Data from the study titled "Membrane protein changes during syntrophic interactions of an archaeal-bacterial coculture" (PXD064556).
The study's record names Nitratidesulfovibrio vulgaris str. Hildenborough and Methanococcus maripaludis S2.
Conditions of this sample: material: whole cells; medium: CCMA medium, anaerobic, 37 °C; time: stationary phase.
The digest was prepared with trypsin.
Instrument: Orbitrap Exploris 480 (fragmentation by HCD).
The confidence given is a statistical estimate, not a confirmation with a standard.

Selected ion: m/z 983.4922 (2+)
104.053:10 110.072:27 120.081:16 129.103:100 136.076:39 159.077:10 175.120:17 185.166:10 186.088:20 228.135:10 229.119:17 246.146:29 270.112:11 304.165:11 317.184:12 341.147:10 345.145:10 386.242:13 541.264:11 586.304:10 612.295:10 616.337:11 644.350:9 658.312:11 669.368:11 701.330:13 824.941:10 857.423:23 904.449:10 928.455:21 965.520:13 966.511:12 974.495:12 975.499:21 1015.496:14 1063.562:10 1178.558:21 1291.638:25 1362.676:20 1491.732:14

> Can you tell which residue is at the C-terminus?
Leucine or isoleucine, L/I.

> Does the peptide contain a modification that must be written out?
No, none to report.

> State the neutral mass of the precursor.
(m/z − 1.00728) × 2 = 1964.970 Da.

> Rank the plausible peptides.
GMKPTADGVASYLAESAANL
Probability correct: 0.99
Other contenders: none close

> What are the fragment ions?
immonium Y = 136.076, y2 = 246.146, b13 = 1291.638, b9 = 857.423, b10 = 928.455, b12 = 1178.558, b14 = 1362.676, AN internal = 186.088, y2-17 = 229.119, b11 = 1015.496, b15 = 1491.732, b7 = 701.330, y3 = 317.184, PTADGV internal = 541.264, y7-17 = 658.312, TADG internal = 345.145, AS internal = 159.077, y2-18 = 228.135, immonium M = 104.053, b6 = 586.304

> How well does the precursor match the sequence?
m/z calculated: 983.4829. Resulting error: +9.4 ppm.

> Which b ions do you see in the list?
b6, b7, b9, b10, b11, b12, b13, b14 and b15.

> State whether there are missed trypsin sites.
No missed sites.

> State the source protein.
Thioredoxin peroxidase (DVU_2247, Q729V1, Nitratidesulfovibrio vulgaris), residues 185 to 204.